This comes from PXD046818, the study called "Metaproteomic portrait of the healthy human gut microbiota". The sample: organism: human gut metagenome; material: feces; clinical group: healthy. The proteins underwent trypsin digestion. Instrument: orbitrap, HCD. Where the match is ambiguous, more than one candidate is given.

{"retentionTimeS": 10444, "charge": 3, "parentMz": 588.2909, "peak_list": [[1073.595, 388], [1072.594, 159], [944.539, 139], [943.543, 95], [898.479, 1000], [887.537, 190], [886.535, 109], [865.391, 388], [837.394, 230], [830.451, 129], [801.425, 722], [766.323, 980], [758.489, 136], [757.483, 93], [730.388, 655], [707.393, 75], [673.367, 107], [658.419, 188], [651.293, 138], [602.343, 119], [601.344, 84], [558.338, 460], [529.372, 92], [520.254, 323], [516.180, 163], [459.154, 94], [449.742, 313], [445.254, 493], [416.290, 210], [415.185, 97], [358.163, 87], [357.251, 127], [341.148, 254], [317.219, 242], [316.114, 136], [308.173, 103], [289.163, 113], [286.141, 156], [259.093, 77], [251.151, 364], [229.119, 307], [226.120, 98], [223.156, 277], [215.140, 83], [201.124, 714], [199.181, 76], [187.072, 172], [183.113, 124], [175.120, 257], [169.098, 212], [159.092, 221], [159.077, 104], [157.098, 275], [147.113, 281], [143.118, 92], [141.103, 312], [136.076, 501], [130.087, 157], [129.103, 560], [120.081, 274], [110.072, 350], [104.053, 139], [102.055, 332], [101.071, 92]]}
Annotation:
175.120	y1
289.163	y3
445.254	y5
558.338	y6
673.367	y7
730.388	y8
801.425	y9
898.479	y10
449.742	y10²⁺
251.151	b2
308.173	b3
520.254	b5
651.293	b6
766.323	b7
865.391	b8
223.156	a2
837.394	a8
129.103	internal GV-CO
141.103	internal PA-CO
157.098	internal GV
169.098	internal PA
201.124	internal DI-CO
226.120	internal PAG
229.119	internal DI
286.141	internal GDI
341.148	internal PAGD
459.154	internal PDMD
104.053	Imm-M
110.072	Imm-H
First choice: HLGPDMDVPAGDIGVGGR 99%
Modifications: none; Elemental formula: C74H119N23O25S; Share of listed intensity explained: 65%; Cleavages seen: 13 of 17; Stretches of unproven order: H1-L2, P4-D5, G14-V15